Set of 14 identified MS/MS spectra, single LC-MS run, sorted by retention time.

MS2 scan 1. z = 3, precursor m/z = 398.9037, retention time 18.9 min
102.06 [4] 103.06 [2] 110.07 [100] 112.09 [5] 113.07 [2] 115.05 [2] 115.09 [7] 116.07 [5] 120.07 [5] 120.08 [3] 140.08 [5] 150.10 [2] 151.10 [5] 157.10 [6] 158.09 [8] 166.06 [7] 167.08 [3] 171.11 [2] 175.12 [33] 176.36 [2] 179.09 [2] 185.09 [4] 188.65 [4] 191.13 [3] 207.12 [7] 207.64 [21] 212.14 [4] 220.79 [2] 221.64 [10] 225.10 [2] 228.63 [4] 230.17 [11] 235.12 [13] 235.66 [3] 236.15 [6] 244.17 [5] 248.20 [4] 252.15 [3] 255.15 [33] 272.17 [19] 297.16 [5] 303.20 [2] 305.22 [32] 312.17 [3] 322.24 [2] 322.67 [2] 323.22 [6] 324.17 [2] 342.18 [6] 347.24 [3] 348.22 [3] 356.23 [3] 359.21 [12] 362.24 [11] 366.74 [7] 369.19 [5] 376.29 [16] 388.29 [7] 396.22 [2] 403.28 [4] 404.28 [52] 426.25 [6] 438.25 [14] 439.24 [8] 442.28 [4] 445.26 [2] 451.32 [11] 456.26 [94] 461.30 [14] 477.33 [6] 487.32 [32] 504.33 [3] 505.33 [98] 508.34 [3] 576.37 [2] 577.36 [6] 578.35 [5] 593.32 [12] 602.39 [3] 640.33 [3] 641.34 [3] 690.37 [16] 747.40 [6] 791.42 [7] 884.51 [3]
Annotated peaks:
m/z 175.12: y1
m/z 272.17: y2
m/z 359.21: y3
m/z 456.26: y4
m/z 228.63: y4(2+)
m/z 593.32: y5
m/z 297.16: y5(2+)
m/z 690.37: y6
m/z 791.42: y7
m/z 404.28: b1
m/z 505.33: b2
m/z 602.39: b3
m/z 158.09: y1-NH3
m/z 255.15: y2-NH3
m/z 342.18: y3-NH3
m/z 438.25: y4-H2O
m/z 439.24: y4-NH3
m/z 487.32: b2-H2O
m/z 376.29: a1
m/z 477.33: a2
m/z 157.10: int. PS-CO
m/z 167.08: int. PS-H2O
m/z 185.09: int. PS
m/z 207.12: int. PH-CO
m/z 235.12: int. PH
m/z 110.07: immonium H
m/z 112.09: immonium R-NH3
m/z 305.22: intact tag
Candidate: [+304.2071]-VTPHPSPR [very strong, 99%]
Bonds covered: 7 of 7 | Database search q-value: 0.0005 | Organism: Mus musculus

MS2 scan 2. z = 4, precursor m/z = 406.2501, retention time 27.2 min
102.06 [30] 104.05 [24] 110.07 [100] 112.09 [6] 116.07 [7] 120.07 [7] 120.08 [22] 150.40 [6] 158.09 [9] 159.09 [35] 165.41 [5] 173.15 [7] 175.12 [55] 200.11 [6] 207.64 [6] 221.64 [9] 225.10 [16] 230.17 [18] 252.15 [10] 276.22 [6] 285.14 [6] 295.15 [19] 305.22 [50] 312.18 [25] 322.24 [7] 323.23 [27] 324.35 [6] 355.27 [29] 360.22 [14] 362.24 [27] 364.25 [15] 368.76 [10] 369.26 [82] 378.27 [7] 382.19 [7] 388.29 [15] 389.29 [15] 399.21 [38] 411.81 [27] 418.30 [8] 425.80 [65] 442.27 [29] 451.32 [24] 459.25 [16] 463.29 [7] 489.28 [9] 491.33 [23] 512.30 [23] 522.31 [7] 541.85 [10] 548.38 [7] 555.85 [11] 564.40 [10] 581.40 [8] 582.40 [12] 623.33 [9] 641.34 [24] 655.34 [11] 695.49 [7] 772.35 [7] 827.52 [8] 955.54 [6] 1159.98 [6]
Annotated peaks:
m/z 175.12: y1
m/z 312.18: y2
m/z 399.21: y3
m/z 200.11: y3(2+)
m/z 512.30: y4
m/z 641.34: y5
m/z 369.26: b1(2+)
m/z 425.80: b2(2+)
m/z 491.33: b3(2+)
m/z 555.85: b4(2+)
m/z 158.09: y1-NH3
m/z 295.15: y2-NH3
m/z 382.19: y3-NH3
m/z 623.33: y5-H2O
m/z 225.10: int. SH
m/z 102.06: immonium E
m/z 104.05: immonium M
m/z 110.07: immonium H
m/z 112.09: immonium R-NH3
m/z 305.22: intact tag
Candidate: [+304.2071]-K[+304.2071]LMELSHR [very strong, 99%]
Bonds covered: 7 of 7 | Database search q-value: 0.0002 | Organism: Mus musculus

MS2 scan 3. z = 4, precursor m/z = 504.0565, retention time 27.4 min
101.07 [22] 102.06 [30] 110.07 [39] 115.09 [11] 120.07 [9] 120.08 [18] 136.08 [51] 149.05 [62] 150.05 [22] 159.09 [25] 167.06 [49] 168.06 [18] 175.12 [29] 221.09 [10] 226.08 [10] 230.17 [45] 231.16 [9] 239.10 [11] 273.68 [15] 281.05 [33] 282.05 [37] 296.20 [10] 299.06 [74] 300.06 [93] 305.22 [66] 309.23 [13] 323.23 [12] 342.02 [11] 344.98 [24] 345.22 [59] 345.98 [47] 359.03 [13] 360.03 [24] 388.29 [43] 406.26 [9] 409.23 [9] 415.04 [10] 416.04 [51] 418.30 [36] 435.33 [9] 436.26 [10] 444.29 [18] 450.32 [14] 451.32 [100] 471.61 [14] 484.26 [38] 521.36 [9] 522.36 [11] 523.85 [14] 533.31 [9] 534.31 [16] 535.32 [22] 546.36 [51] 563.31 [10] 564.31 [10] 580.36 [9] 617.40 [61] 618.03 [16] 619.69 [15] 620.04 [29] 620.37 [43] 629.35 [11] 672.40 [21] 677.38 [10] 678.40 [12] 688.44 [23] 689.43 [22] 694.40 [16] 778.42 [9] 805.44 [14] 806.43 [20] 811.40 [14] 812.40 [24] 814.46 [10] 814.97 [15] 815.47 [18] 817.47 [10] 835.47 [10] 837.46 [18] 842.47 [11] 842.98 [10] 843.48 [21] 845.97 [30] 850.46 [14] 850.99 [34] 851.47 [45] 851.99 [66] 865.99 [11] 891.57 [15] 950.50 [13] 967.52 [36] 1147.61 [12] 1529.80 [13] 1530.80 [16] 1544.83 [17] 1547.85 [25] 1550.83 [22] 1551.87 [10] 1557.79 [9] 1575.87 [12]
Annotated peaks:
m/z 451.32: y1
m/z 523.85: y3(2+)
m/z 231.16: b1(2+)
m/z 689.43: b3
m/z 345.22: b3(2+)
m/z 967.52: b5
m/z 484.26: b5(2+)
m/z 672.40: b3-NH3
m/z 835.47: b4-NH3
m/z 950.50: b5-NH3
m/z 136.08: immonium Y
m/z 305.22: intact tag
Candidate: [+304.2071]-RLDYDYK[+304.2071]K[+304.2071] [strong, 95%]
Bonds covered: 4 of 7 | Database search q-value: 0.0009 | Organism: Mus musculus

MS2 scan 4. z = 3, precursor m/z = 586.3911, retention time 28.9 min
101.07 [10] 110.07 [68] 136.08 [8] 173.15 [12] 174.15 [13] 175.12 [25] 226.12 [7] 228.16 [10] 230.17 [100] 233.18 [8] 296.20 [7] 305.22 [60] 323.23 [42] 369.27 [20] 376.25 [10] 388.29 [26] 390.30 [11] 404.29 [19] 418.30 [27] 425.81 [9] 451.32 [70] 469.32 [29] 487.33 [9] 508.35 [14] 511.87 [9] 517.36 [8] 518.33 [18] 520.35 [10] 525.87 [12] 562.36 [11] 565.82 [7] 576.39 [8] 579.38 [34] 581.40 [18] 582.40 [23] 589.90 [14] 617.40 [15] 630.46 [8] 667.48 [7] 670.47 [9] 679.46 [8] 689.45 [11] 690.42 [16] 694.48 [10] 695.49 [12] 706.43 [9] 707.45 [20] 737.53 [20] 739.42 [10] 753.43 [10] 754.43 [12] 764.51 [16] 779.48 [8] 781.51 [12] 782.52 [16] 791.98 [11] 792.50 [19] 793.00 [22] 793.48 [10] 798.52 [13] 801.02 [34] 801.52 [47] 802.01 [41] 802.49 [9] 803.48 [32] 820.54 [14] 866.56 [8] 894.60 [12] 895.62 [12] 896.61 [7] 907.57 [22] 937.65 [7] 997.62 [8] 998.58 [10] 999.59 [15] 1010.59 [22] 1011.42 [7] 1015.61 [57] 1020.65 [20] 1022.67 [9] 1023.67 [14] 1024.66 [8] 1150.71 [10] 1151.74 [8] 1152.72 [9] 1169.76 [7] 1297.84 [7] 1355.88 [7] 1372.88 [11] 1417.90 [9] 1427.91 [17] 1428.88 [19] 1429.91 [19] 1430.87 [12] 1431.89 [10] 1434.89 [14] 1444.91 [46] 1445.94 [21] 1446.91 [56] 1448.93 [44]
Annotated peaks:
m/z 451.32: y1
m/z 579.38: y2
m/z 707.45: y3
m/z 820.54: y4
m/z 907.57: y5
m/z 1020.65: y6
m/z 737.53: b1
m/z 369.27: b1(2+)
m/z 425.81: b2(2+)
m/z 937.65: b3
m/z 469.32: b3(2+)
m/z 525.87: b4(2+)
m/z 589.90: b5(2+)
m/z 562.36: y2-NH3
m/z 690.42: y3-NH3
m/z 517.36: b4-NH3(2+)
m/z 101.07: immonium Q
m/z 305.22: intact tag
Candidate: [+304.2071]-K[+304.2071]LSLQQK[+304.2071] [very strong, 98%]
Bonds covered: 6 of 6 | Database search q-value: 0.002 | Organism: Mus musculus

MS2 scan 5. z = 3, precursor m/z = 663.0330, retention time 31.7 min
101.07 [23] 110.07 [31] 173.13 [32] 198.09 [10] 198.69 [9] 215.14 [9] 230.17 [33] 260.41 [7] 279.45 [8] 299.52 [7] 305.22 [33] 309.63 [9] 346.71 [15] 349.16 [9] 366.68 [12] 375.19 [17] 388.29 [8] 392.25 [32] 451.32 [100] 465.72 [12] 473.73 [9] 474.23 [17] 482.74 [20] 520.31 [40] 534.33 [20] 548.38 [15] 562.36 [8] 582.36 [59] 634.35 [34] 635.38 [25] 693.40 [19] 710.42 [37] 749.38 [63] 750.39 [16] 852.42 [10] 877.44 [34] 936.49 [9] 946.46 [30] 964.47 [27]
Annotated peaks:
m/z 451.32: y1
m/z 582.36: y2
m/z 710.42: y3
m/z 392.25: b1
m/z 520.31: b2
m/z 634.35: b3
m/z 749.38: b4
m/z 877.44: b5
m/z 964.47: b6
m/z 693.40: y3-NH3
m/z 946.46: b6-H2O
m/z 215.14: int. IT
m/z 101.07: immonium Q
m/z 305.22: intact tag
Candidate: [+304.2071]-SQNDQSITVQMK[+304.2071] [very strong, 99%]
Bonds covered: 9 of 11 | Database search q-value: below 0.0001 | Organism: Mus musculus

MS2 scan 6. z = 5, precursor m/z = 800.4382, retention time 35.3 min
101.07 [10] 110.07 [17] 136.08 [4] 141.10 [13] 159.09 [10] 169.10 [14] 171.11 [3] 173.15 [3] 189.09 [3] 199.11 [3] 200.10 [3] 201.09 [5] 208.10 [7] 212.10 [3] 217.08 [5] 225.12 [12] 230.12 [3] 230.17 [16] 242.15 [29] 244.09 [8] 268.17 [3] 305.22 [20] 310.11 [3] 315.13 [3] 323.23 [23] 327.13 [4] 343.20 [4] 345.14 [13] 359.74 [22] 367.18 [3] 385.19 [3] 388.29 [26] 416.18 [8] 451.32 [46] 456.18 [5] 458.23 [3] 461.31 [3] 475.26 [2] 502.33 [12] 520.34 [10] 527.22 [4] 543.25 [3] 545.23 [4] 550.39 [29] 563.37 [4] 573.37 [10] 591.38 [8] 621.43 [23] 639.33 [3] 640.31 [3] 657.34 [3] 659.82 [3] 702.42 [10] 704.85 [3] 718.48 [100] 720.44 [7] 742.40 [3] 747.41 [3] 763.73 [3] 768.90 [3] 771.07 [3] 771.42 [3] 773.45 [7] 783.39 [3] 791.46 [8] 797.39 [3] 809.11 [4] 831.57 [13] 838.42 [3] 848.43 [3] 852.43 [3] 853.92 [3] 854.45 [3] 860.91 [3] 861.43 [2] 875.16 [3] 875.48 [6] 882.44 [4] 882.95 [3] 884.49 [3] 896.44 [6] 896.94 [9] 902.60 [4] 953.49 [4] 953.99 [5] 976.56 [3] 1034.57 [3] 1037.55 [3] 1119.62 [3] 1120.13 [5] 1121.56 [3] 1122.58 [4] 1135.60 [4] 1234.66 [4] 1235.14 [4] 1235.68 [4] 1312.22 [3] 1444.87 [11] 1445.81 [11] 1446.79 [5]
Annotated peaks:
m/z 451.32: y1
m/z 550.39: y2
m/z 621.43: y3
m/z 718.48: y4
m/z 359.74: y4(2+)
m/z 831.57: y5
m/z 902.60: y6
m/z 520.34: y7(2+)
m/z 268.17: int. PAV
m/z 315.13: int. DQA
m/z 327.13: int. QTD-H2O
m/z 345.14: int. QTD
m/z 416.18: int. TDQA
m/z 573.37: int. ASK[+304.2071]-H2O
m/z 591.38: int. ASK[+304.2071]
m/z 101.07: immonium Q
m/z 110.07: immonium H
m/z 159.09: immonium W
m/z 305.22: intact tag
Candidate: [+304.2071]-LQTDQAEASK[+304.2071]PTWGTQGDFSTTHALPAVK[+304.2071] [strong, 90%]
Bonds covered: 7 of 28 | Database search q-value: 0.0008 | Organism: Mus musculus

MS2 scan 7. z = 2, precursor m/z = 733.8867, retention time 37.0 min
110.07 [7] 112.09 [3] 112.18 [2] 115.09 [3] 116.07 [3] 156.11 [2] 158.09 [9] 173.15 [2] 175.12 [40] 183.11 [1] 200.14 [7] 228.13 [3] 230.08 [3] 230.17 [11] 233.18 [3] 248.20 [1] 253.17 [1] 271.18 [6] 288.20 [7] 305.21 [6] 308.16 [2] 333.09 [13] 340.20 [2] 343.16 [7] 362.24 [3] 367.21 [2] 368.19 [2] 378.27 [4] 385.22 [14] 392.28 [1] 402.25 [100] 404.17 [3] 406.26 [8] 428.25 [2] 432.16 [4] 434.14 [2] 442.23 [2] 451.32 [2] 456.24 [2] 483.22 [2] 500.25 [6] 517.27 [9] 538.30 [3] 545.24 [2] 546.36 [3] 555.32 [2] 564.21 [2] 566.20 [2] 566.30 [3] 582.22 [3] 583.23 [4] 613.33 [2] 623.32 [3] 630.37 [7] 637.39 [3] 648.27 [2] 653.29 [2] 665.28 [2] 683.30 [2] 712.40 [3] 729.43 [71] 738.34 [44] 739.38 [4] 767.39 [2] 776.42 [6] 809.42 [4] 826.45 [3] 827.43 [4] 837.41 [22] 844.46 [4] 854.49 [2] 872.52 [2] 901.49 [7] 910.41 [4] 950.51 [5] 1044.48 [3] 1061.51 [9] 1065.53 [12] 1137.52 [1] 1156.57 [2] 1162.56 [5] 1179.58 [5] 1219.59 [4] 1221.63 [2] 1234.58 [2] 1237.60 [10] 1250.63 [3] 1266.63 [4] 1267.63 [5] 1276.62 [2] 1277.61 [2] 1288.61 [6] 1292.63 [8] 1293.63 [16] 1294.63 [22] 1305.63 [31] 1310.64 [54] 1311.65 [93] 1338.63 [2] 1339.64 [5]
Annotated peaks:
m/z 175.12: y1
m/z 288.20: y2
m/z 402.25: y3
m/z 517.27: y4
m/z 630.37: y5
m/z 729.43: y6
m/z 844.46: y7
m/z 901.49: y8
m/z 1061.51: y9
m/z 406.26: b1
m/z 566.30: b2
m/z 623.32: b3
m/z 738.34: b4
m/z 837.41: b5
m/z 950.51: b6
m/z 1065.53: b7
m/z 1179.58: b8
m/z 158.09: y1-NH3
m/z 271.18: y2-NH3
m/z 385.22: y3-NH3
m/z 500.25: y4-NH3
m/z 613.33: y5-NH3
m/z 712.40: y6-NH3
m/z 826.45: y7-H2O
m/z 827.43: y7-NH3
m/z 442.23: y8-H2O(2+)
m/z 1044.48: y9-NH3
m/z 378.27: a1
m/z 538.30: a2
m/z 809.42: a5
m/z 200.14: int. NL-CO
m/z 228.13: int. NL
m/z 230.08: int. DN
m/z 333.09: int. C[+57.0215]GD
m/z 343.16: int. LDN
m/z 432.16: int. C[+57.0215]GDV
m/z 112.09: immonium R-NH3
m/z 305.21: intact tag
Candidate: [+304.2071]-TC[+57.0215]GDVLDNLR [very strong, 99%]
Bonds covered: 9 of 9 | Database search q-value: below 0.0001 | Organism: Mus musculus

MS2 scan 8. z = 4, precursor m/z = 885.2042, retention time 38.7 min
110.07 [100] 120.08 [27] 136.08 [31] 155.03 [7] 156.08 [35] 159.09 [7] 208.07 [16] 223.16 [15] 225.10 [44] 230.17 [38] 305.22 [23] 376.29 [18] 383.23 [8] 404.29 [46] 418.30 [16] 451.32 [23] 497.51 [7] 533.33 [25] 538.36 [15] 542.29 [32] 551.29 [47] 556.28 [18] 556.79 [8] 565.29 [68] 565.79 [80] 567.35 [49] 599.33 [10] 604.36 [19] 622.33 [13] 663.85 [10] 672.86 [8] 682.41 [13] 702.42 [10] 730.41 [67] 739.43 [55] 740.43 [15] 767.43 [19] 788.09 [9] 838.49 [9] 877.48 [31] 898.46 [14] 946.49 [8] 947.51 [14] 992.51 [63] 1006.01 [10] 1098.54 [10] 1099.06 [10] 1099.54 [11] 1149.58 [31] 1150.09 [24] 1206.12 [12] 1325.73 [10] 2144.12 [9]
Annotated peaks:
m/z 451.32: y1
m/z 538.36: y2
m/z 682.41: y4
m/z 739.43: y5
m/z 838.49: y6
m/z 898.46: y15(2+)
m/z 1006.01: y17(2+)
m/z 1098.54: y19(2+)
m/z 404.29: b1
m/z 567.35: b2
m/z 730.41: b3
m/z 877.48: b4
m/z 556.28: b6-NH3(2+)
m/z 1099.06: b15-NH3(2+)
m/z 376.29: a1
m/z 702.42: a3
m/z 110.07: immonium H
m/z 120.08: immonium F
m/z 136.08: immonium Y
m/z 159.09: immonium W
m/z 305.22: intact tag
Candidate: [+304.2071]-VYYFNHITNASQWERPSGGSTVGGSSK[+304.2071] [strong, 90%]
Bonds covered: 12 of 26 | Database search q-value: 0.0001 | Organism: Mus musculus

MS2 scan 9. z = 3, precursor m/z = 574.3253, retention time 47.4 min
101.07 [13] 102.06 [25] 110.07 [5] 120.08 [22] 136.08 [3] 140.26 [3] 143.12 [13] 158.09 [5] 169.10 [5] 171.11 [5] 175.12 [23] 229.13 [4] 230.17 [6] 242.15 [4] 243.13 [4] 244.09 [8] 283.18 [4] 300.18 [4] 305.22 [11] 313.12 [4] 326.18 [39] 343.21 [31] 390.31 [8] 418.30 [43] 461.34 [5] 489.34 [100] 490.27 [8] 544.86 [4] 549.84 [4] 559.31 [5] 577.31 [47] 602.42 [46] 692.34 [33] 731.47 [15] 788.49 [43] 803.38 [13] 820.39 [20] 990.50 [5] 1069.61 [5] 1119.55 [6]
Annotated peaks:
m/z 175.12: y1
m/z 343.21: y3
m/z 577.31: y5
m/z 692.34: y6
m/z 820.39: y7
m/z 990.50: y9
m/z 1119.55: y10
m/z 418.30: b1
m/z 489.34: b2
m/z 602.42: b3
m/z 731.47: b4
m/z 788.49: b5
m/z 158.09: y1-NH3
m/z 229.13: y2-NH3
m/z 326.18: y3-NH3
m/z 803.38: y7-NH3
m/z 390.31: a1
m/z 461.34: a2
m/z 143.12: int. GL-CO
m/z 169.10: int. PA
m/z 171.11: int. GL
m/z 242.15: int. LQ
m/z 243.13: int. IE
m/z 244.09: int. QD
m/z 101.07: immonium Q
m/z 102.06: immonium E
m/z 120.08: immonium F
m/z 305.22: intact tag
Candidate: [+304.2071]-LAIEGLQDSFPAR [very strong, 99%]
Bonds covered: 10 of 12 | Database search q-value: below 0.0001

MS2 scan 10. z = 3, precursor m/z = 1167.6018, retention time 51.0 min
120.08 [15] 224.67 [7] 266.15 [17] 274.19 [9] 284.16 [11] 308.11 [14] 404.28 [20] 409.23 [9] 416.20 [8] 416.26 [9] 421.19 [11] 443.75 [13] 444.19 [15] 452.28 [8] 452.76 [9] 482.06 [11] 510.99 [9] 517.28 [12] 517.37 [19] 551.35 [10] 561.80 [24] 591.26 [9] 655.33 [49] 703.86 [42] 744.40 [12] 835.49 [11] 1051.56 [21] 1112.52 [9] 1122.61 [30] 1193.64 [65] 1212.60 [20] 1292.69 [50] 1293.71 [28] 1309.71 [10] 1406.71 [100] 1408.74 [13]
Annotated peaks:
m/z 416.26: y4
m/z 744.40: y7
m/z 1212.60: y11
m/z 655.33: y12(2+)
m/z 1406.71: y13
m/z 703.86: y13(2+)
m/z 404.28: b1
m/z 517.37: b2
m/z 835.49: b6
m/z 1051.56: b8
m/z 1122.61: b9
m/z 1193.64: b10
m/z 1292.69: b11
m/z 266.15: int. VPS-H2O
m/z 284.16: int. VPS
m/z 308.11: int. C[+57.0215]F
m/z 421.19: int. C[+57.0215]FL
m/z 444.19: int. PSVC[+57.0215]
m/z 591.26: int. PSVC[+57.0215]F
m/z 120.08: immonium F
Candidate: [+304.2071]-VLSGSSSEAAVPSVC[+57.0215]FLVPPPNQEAQEAVAR [strong, 90%]
Bonds covered: 12 of 30 | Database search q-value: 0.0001 | Organism: Mus musculus

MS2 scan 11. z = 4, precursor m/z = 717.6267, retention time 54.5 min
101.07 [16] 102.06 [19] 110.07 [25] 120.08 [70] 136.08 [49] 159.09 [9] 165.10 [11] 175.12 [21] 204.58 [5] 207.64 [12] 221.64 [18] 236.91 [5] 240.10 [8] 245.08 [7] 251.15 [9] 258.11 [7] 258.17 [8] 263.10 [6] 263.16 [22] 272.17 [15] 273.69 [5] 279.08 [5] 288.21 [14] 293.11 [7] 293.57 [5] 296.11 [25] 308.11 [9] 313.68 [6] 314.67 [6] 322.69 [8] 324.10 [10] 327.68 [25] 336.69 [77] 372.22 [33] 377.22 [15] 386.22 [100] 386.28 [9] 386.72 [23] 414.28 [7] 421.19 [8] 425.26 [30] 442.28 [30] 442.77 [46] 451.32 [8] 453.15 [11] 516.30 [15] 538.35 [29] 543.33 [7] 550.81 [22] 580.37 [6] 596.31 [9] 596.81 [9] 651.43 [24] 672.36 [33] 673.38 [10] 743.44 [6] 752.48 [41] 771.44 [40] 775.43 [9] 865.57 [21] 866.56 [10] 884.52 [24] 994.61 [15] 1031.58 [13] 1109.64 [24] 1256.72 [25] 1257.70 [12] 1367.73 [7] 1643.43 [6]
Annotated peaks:
m/z 175.12: y1
m/z 288.21: y2
m/z 425.26: y3
m/z 538.35: y4
m/z 651.43: y5
m/z 752.48: y6
m/z 865.57: y7
m/z 994.61: y8
m/z 1109.64: y9
m/z 1256.72: y10
m/z 442.28: b1
m/z 221.64: b1(2+)
m/z 543.33: b2
m/z 272.17: b2(2+)
m/z 672.36: b3
m/z 336.69: b3(2+)
m/z 771.44: b4
m/z 386.22: b4(2+)
m/z 884.52: b5
m/z 442.77: b5(2+)
m/z 1031.58: b6
m/z 516.30: b6(2+)
m/z 596.31: b7(2+)
m/z 1367.73: y11-NH3
m/z 263.16: b2-H2O(2+)
m/z 327.68: b3-H2O(2+)
m/z 377.22: b4-H2O(2+)
m/z 414.28: a1
m/z 743.44: a4
m/z 240.10: int. EQ-H2O
m/z 245.08: int. DE
m/z 251.15: int. LH
m/z 258.11: int. EQ
m/z 263.10: int. FD
m/z 293.11: int. YE
m/z 296.11: int. C[+57.0215]Y-CO
m/z 308.11: int. FC[+57.0215]
m/z 324.10: int. C[+57.0215]Y
m/z 453.15: int. C[+57.0215]YE
m/z 101.07: immonium Q
m/z 102.06: immonium E
m/z 110.07: immonium H
m/z 120.08: immonium F
m/z 136.08: immonium Y
m/z 596.81: b7(2+) iso1
Candidate: [+304.2071]-HTEVLFC[+57.0215]YEQFDELTLLHLR [very strong, 99%]
Bonds covered: 17 of 19 | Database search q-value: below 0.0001 | Organism: Mus musculus

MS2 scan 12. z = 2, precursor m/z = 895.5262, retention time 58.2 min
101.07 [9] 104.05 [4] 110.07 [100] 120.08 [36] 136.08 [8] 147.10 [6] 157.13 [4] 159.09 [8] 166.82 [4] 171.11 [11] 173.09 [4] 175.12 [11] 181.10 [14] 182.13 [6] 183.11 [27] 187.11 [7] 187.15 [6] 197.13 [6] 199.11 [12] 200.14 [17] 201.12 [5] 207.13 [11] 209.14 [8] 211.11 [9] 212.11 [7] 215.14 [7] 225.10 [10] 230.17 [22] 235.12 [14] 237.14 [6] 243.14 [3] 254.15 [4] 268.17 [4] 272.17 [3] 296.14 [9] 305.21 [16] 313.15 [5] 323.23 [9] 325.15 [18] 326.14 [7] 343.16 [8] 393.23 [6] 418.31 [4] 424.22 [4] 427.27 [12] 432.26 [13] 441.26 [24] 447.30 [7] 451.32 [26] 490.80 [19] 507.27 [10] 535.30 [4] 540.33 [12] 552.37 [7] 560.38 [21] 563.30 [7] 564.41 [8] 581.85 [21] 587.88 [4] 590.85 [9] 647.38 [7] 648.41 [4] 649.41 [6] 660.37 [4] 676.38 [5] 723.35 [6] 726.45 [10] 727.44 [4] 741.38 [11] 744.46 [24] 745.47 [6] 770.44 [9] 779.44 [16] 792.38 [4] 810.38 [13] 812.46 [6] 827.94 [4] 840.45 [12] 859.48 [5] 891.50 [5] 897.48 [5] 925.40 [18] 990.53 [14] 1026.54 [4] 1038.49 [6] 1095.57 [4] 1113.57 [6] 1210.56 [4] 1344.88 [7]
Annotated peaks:
m/z 451.32: y1
m/z 564.41: y2
m/z 507.27: b2
m/z 741.38: b4
m/z 840.45: b5
m/z 1026.54: b6
m/z 1113.57: b7
m/z 723.35: b4-H2O
m/z 1095.57: b7-H2O
m/z 120.08: immonium F
m/z 159.09: immonium W
m/z 305.21: intact tag
Candidate: [+304.2071]-SDFSVWSILK[+304.2071] [strong, 90%]
Bonds covered: 7 of 9 | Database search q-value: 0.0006 | Organism: Mus musculus

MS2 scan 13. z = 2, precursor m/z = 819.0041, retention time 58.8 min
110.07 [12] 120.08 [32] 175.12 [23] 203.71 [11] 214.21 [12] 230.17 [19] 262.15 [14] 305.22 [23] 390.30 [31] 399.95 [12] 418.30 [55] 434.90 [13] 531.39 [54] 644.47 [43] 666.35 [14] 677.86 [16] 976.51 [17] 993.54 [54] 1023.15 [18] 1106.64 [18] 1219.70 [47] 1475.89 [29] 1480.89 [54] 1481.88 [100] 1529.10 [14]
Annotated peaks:
m/z 175.12: y1
m/z 262.15: y2
m/z 993.54: y9
m/z 1106.64: y10
m/z 1219.70: y11
m/z 418.30: b1
m/z 531.39: b2
m/z 644.47: b3
m/z 976.51: y9-NH3
m/z 390.30: a1
m/z 120.08: immonium F
m/z 305.22: intact tag
Candidate: [+304.2071]-ILLPSLSSFISR [strong, 90%]
Bonds covered: 5 of 11 | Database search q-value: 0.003 | Organism: Mus musculus

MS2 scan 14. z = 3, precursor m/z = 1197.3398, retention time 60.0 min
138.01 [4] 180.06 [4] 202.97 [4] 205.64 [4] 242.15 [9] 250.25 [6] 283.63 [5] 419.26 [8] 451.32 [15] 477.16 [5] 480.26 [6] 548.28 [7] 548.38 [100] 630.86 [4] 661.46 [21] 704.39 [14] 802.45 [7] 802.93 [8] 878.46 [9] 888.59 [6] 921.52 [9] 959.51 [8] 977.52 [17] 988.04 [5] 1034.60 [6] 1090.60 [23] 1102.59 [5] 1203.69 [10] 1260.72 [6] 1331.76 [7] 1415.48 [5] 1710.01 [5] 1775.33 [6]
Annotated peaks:
m/z 451.32: y1
m/z 548.38: y2
m/z 661.46: y3
m/z 888.59: y5
m/z 419.26: b1
m/z 704.39: b4
m/z 878.46: b6
m/z 977.52: b7
m/z 1090.60: b8
m/z 1203.69: b9
m/z 1260.72: b10
m/z 1331.76: b11
m/z 959.51: b7-H2O
m/z 242.15: int. QL
Candidate: [+304.2071]-NEGVSSVLLGASNAEQLMENIGAIQVLPK[+304.2071] [strong, 90%]
Bonds covered: 12 of 28 | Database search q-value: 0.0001 | Organism: Mus musculus

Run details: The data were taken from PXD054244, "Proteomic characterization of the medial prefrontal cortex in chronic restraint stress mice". The biological material was derived from Mus musculus. Sample details: material: medial prefrontal cortex. The sample was digested using trypsin. Mass spectrometer used: Orbitrap Fusion Lumos.